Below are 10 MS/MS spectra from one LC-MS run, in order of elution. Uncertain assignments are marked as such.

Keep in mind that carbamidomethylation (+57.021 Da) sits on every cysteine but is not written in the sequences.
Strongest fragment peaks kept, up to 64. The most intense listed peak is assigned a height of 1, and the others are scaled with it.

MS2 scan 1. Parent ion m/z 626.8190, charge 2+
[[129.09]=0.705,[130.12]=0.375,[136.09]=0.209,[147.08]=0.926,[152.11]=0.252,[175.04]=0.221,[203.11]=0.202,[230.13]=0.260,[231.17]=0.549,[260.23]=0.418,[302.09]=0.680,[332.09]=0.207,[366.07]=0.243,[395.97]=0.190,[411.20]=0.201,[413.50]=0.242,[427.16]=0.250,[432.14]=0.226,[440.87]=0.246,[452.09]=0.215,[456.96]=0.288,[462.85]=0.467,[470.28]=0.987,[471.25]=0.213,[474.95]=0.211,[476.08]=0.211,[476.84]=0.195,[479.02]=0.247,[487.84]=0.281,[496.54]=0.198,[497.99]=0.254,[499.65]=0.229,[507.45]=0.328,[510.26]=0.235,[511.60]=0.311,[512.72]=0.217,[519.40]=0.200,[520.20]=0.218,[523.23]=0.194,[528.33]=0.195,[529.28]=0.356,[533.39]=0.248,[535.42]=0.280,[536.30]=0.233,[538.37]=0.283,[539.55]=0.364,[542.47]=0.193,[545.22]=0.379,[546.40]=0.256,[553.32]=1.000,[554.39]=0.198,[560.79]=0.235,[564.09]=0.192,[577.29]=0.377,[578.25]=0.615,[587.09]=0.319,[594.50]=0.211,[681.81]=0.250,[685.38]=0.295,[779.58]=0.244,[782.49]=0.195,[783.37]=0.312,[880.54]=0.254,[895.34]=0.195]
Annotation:
  129.09 y(1)-H2O
  147.08 y(1)
  203.11 a(2)
  231.17 b(2)
  260.23 y(2)
  302.09 b(3)
  440.87 y(7)++ or b(8)++
  462.85 y(9)-H3PO4++
  470.28 y(4)
  471.25 y(4) M+1
  553.32 y(5)-H3PO4
  554.39 y(5)-H3PO4 M+1
  578.25 prec-H3PO4++
  685.38 b(7)-H3PO4
  779.58 y(6)
  782.49 y(7)-H3PO4 or b(8)-H3PO4
  783.37 b(7)
  880.54 y(7)
  895.34 b(9)-H3PO4
Proposed peptide: DDAATKT(ph)PLIK
Est. probability: 95%
Competing matches: none found
Monoisotopic mass: 1251.6112 Da; Error: +9.8 ppm; Protein: Increased sodium tolerance protein 2 (IST2, P38250)

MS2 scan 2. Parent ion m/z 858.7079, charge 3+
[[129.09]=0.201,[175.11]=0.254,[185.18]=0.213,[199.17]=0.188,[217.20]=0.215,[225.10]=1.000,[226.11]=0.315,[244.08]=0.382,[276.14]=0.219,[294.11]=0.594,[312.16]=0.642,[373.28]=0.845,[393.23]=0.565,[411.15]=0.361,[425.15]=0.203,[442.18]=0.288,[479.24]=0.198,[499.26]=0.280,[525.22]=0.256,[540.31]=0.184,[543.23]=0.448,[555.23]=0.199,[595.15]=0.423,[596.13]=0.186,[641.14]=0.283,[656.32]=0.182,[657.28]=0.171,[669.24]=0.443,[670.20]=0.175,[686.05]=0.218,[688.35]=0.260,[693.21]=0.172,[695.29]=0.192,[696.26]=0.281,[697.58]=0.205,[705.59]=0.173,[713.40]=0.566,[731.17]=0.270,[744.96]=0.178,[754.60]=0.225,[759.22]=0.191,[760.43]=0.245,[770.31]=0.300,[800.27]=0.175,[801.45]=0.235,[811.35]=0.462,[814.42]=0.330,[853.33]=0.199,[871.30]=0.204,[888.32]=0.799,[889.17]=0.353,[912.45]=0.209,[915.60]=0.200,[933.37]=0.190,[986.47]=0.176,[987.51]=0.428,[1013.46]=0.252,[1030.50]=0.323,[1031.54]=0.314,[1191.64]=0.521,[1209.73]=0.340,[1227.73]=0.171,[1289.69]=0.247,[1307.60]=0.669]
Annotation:
  175.11 y(1)
  225.10 b(2)-H2O
  276.14 y(2)
  373.28 y(3)
  442.18 y(4)-H3PO4 or b(4)-NH3
  540.31 y(4)
  543.23 y(5)-H3PO4
  555.23 b(5)-H2O
  641.14 y(5)
  656.32 y(6)-H3PO4
  688.35 b(6)
  713.40 y(7)-H3PO4
  759.22 b(7)
  811.35 y(7)
  814.42 y(8)-H3PO4
  871.30 b(8)-NH3
  888.32 b(8)
  889.17 b(8) M+1
  912.45 y(8)
  915.60 y(9)-H3PO4
  987.51 b(9)
  1013.46 y(9)
  1030.50 y(10)-H3PO4
  1191.64 b(22)-H2O++
Proposed peptide: KNESNDAEVSENEDTTGLTS(ph)PTR
Est. probability: 98%
Competing matches: none found
Monoisotopic mass: 2573.0766 Da; Error: +9.8 ppm; Protein: Ubiquitin carboxyl-terminal hydrolase 2 (UBP2, Q01476)

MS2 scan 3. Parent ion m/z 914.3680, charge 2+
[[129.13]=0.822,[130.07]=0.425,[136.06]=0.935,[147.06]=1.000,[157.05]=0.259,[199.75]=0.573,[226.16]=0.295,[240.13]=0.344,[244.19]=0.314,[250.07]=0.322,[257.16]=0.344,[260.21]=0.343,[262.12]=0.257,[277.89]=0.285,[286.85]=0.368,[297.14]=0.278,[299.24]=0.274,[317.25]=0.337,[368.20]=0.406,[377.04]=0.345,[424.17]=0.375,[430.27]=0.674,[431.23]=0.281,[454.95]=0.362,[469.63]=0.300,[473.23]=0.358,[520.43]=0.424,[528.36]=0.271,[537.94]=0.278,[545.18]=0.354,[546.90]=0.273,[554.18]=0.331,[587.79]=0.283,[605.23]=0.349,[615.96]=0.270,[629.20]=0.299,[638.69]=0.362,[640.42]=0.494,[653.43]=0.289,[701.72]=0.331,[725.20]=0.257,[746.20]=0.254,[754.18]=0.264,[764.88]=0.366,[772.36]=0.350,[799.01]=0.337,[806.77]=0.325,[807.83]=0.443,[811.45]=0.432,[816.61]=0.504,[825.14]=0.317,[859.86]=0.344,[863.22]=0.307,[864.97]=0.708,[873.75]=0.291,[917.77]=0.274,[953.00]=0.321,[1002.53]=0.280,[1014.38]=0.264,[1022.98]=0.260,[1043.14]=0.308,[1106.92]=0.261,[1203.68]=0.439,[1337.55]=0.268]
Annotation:
  147.06 y(1)
  240.13 b(2)-NH3
  257.16 b(2)
  260.21 y(2)
  299.24 y(3)-H2O
  317.25 y(3)
  430.27 y(4)
  473.23 b(4)
  528.36 y(5)-NH3 or y(9)-H2O++
  545.18 y(5)
  629.20 y(11)-H3PO4++
  772.36 b(7)-H3PO4
Proposed peptide: KKTDDS(ph)DS(ph)DMDIGIK
Est. probability: 85%
Competing matches: KKT(ph)DDSDS(ph)DMDIGIK, 10%
Monoisotopic mass: 1826.7046 Da; Error: +9.2 ppm; Protein: Pre-rRNA-processing protein ESF1 (ESF1, Q06344)

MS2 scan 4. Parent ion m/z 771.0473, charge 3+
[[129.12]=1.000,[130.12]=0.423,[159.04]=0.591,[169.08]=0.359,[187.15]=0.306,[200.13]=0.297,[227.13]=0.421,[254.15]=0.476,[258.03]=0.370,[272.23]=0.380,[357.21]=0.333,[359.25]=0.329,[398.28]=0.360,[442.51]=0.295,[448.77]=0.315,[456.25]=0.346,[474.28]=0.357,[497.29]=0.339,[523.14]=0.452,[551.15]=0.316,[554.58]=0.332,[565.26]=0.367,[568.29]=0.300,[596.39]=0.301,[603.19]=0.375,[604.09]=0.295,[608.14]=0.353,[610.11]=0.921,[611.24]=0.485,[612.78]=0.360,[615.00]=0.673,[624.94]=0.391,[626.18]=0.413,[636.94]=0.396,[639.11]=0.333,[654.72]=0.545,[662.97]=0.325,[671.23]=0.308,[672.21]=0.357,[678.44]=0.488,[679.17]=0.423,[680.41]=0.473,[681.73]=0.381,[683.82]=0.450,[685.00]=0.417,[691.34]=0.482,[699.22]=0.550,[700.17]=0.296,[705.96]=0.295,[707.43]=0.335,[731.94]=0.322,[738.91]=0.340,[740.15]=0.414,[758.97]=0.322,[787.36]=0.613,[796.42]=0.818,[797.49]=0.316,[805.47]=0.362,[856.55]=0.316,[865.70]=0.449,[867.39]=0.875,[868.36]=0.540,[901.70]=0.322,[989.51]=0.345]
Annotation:
  200.13 b(2)
  398.28 b(4)
  442.51 b(8)-H2O++
  523.14 y(5)
  610.11 y(6)
  611.24 y(6) M+1
  796.42 y(8)
  797.49 y(8) M+1
  867.39 y(9)
  868.36 y(9) M+1
Proposed peptide: AKTPT(ph)PEPSPASTVASVSTSTSK
Est. probability: 50%
Competing matches: AKT(ph)PTPEPSPASTVASVSTSTSK, 30%; AKTPTPEPS(ph)PASTVASVSTSTSK, 5%
Protein: Ergosteryl-beta-glucosidase (EGH1, P40566)

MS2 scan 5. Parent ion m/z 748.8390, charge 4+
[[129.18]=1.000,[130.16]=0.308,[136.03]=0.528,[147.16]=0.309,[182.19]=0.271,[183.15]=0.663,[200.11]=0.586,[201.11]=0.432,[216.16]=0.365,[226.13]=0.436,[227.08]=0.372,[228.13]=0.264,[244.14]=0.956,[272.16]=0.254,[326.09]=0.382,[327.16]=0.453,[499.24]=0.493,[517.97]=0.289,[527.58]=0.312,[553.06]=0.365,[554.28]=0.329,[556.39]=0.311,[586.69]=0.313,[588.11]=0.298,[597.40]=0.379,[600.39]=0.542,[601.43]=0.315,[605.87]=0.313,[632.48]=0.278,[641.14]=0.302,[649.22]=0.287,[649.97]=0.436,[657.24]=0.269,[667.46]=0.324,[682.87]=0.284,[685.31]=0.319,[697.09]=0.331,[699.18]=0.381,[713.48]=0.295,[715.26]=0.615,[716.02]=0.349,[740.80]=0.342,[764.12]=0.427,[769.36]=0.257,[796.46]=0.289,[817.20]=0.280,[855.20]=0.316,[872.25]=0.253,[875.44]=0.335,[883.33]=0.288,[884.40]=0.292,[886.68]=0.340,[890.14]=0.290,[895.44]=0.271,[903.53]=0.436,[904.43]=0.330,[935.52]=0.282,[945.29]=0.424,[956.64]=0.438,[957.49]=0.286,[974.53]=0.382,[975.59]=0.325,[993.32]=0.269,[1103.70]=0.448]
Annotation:
  147.16 y(1)
  200.11 a(2)
  244.14 y(2)
  553.06 y(4)
  649.22 y(5)-H2O or b(6)-H2O
  764.12 b(7)
  855.20 y(7)
  883.33 b(16)++
  884.40 b(24)-H3PO4+++
  886.68 y(15)++
  895.44 y(16)-H3PO4++
  903.53 y(23)+++
  935.52 y(16)-H2O++
Proposed peptide: QVGSS(ph)KPEVIDLDTESDQESTNKT(ph)PK
Est. probability: 35%
Competing matches: QVGSSKPEVIDLDTES(ph)DQESTNKT(ph)PK, 25%; QVGSSKPEVIDLDT(ph)ESDQESTNKT(ph)PK, 5%; QVGS(ph)SKPEVIDLDTESDQESTNKT(ph)PK, 5%

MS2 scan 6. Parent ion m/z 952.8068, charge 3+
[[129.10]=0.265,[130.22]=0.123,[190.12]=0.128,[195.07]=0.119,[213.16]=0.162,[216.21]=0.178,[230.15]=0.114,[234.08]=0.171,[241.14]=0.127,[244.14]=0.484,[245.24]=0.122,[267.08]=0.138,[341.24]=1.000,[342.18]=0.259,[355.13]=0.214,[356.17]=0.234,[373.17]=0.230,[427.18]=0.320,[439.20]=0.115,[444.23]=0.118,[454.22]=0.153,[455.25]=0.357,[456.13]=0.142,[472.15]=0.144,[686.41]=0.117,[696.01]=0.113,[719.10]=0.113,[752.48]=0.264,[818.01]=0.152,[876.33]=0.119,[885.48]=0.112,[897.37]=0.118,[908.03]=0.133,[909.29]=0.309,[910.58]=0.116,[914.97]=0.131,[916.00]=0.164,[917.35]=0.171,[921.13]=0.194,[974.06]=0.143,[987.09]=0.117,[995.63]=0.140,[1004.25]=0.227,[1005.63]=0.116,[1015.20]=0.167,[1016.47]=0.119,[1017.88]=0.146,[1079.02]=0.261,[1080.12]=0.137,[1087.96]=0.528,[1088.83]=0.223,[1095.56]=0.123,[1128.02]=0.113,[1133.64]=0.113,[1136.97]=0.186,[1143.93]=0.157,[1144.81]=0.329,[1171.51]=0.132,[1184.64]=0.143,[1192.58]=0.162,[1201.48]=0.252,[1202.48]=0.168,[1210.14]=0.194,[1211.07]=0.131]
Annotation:
  129.10 y(1)-H2O
  230.15 a(2)
  241.14 b(2)-NH3
  244.14 y(2)
  341.24 y(3)
  355.13 b(3)-H2O
  356.17 b(3)-NH3
  373.17 b(3)
  444.23 a(4)
  454.22 b(4)-H2O
  455.25 y(4)
  456.13 y(4) M+1
  472.15 b(4)
  752.48 y(7)
  908.03 y(17)-H3PO4++
  1004.25 b(19)-H3PO4++
  1087.96 y(21)-H3PO4++
  1144.81 b(21)++
Proposed peptide: QEDVIGSSKDDNVRPSPIS(ph)PSINPPK
Est. probability: 65%
Competing matches: QEDVIGSSKDDNVRPS(ph)PISPSINPPK, 25%
Protein: Verprolin (VRP1, P37370)

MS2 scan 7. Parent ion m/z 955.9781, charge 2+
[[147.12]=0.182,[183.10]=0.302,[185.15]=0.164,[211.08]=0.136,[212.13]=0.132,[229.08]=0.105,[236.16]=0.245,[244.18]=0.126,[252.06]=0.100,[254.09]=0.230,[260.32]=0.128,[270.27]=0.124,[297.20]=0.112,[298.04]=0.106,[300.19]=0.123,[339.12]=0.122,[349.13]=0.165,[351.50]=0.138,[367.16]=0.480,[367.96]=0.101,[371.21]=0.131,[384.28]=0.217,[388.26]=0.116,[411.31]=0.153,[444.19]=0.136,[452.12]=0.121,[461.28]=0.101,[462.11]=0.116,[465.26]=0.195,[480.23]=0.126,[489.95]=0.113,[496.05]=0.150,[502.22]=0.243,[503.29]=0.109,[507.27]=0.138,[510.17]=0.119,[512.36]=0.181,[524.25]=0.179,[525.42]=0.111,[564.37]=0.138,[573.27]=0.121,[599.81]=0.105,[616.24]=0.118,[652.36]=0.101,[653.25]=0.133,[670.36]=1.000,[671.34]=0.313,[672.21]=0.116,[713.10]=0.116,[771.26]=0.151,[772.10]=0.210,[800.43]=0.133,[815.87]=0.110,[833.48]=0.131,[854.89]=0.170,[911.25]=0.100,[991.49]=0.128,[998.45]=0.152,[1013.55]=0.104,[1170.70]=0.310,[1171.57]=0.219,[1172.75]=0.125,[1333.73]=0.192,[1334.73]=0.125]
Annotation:
  147.12 y(1)
  183.10 a(2)
  211.08 b(2)
  260.32 y(2)
  270.27 a(3)
  367.16 b(4)-H3PO4
  367.96 b(4)-H3PO4 M+1
  371.21 y(3)-NH3
  388.26 y(3)
  465.26 b(4)
  480.23 b(5)-H3PO4
  502.22 y(4)
  503.29 y(4) M+1
  573.27 y(5)
  652.36 y(6)-H2O
  653.25 y(6)-NH3
  670.36 y(6)
  671.34 y(6) M+1
  771.26 y(7)
  998.45 y(9)
  1170.70 y(11)
  1171.57 y(11) M+1
  1333.73 y(12)
  1334.73 y(12) M+1
Proposed peptide: IPSS(ph)IYGDNLTPANQIK
Est. probability: 80%
Competing matches: IPS(ph)SIYGDNLTPANQIK, 15%
Protein: Kelch repeat-containing protein 1 (KEL1, P38853)

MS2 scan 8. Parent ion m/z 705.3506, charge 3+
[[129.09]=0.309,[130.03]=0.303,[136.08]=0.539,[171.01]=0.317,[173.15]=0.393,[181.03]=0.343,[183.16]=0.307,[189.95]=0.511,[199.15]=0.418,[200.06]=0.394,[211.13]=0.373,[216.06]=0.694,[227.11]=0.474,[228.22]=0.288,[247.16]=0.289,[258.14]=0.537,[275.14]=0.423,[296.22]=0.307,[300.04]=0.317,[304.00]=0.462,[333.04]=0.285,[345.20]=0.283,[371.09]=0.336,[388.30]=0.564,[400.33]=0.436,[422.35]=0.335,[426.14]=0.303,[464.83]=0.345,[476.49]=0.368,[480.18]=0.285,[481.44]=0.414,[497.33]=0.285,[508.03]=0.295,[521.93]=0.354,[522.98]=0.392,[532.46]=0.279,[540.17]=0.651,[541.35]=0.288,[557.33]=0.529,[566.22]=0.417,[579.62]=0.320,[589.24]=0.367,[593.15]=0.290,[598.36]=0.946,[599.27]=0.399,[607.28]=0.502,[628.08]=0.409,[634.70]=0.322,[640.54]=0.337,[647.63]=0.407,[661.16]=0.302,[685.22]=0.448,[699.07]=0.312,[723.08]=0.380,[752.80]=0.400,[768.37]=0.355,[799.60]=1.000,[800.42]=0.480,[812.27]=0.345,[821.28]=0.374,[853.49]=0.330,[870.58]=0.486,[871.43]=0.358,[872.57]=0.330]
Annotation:
  136.08 imm. Y
  216.06 b(2)
  275.14 y(2)
  388.30 y(3)
  522.98 b(9)++
  566.22 b(10)++
  598.36 y(5)
  599.27 y(5) M+1
  685.22 y(6)
  799.60 y(7)
  800.42 y(7) M+1
  870.58 y(8)
Proposed peptide: TNTATS(ph)PYQSLANSPLIQK
Est. probability: 50%
Competing matches: TNTATSPYQS(ph)LANSPLIQK, 20%; TNTATSPY(ph)QSLANSPLIQK, 10%; TNTAT(ph)SPYQSLANSPLIQK, 10%
Protein: Anaphase-promoting complex subunit CDC16 (CDC16, P09798)

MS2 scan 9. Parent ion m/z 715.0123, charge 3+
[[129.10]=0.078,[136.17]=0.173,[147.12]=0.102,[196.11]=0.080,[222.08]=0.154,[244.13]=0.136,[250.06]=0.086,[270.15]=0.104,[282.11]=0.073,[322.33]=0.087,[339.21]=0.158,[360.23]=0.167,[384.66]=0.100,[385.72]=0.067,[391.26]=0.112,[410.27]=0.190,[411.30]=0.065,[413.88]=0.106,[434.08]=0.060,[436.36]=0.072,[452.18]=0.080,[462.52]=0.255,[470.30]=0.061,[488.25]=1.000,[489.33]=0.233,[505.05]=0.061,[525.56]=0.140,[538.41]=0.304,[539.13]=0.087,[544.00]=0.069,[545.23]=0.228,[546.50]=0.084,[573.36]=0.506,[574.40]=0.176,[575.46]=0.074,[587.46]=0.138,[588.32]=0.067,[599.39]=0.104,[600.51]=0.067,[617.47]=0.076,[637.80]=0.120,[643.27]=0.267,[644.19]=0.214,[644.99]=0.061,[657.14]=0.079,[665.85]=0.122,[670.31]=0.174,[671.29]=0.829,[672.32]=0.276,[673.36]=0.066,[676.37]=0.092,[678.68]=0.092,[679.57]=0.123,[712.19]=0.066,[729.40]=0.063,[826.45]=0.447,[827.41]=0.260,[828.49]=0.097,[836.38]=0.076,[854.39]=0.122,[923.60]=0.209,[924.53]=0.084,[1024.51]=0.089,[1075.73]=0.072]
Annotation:
  136.17 imm. Y
  147.12 y(1)
  196.11 y(3)++
  270.15 b(2)
  339.21 b(3)-H3PO4
  384.66 b(6)++ or b(7)-H3PO4++
  391.26 y(3)
  410.27 b(4)-H3PO4
  411.30 b(4)-H3PO4 M+1
  413.88 y(7)++
  462.52 y(8)++
  470.30 y(4)-H2O
  488.25 y(4)
  489.33 y(4) M+1
  573.36 b(5)-H3PO4
  574.40 b(5)-H3PO4 M+1
  587.46 y(10)-H2O++
  599.39 y(5)-NH3
  643.27 a(5)
  670.31 b(6)-H3PO4
  671.29 b(5)
  672.32 b(5) M+1
  729.40 y(6)
  826.45 y(7)
  827.41 y(7) M+1
  854.39 b(8)-H3PO4 or y(15)++
  923.60 y(8)
  924.53 y(8) M+1
Proposed peptide: RLS(ph)AYPPSTS(ph)PPLQPPFK
Est. probability: 60%
Competing matches: RLS(ph)AYPPS(ph)TSPPLQPPFK, 20%; RLS(ph)AYPPST(ph)SPPLQPPFK, 15%
Protein: Dual specificity protein kinase YAK1 (YAK1, P14680)

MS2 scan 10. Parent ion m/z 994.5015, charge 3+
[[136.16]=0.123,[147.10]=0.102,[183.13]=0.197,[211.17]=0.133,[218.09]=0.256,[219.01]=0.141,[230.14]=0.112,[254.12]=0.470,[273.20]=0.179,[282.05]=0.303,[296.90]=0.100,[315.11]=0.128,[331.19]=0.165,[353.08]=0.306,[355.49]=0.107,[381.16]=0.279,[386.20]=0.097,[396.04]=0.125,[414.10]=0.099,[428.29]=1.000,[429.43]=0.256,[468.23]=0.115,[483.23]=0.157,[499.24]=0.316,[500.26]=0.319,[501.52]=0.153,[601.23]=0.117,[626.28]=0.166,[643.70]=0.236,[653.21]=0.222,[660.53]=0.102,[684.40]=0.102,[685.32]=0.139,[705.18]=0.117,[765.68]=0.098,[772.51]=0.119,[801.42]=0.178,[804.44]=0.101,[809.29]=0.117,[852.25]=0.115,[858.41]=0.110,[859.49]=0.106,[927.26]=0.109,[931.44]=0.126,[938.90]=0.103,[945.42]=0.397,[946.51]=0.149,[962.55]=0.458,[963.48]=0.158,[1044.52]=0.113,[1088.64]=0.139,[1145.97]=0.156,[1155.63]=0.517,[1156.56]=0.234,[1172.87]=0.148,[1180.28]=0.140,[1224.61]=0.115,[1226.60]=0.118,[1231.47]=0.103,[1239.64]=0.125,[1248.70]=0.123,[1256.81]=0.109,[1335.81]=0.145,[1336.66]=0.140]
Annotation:
  386.20 y(3)-NH3
  483.23 y(4)-NH3
  499.24 b(4)
  500.26 y(4)
  601.23 y(5)
  801.42 y(7)
  858.41 y(8)
  945.42 y(9)
  946.51 y(9) M+1
  1155.63 y(11)
  1156.56 y(11) M+1
  1224.61 b(12)-H3PO4
  1239.64 y(12)-NH3
Proposed peptide: AFLS(ph)PSTQLVPTNTSTTPLSGSLTPNNR
Est. probability: 50%
Competing matches: AFLSPSTQLVPTNTSTT(ph)PLSGSLTPNNR, 10%; AFLSPSTQLVPT(ph)NTSTTPLSGSLTPNNR, 5%; AFLSPSTQLVPTNTS(ph)TTPLSGSLTPNNR, 5%

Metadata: The material is from Saccharomyces cerevisiae. enzyme=trypsin. Measured on Orbitrap Fusion Lumos. The fragment scans are low resolution (about ±0.5 m/z).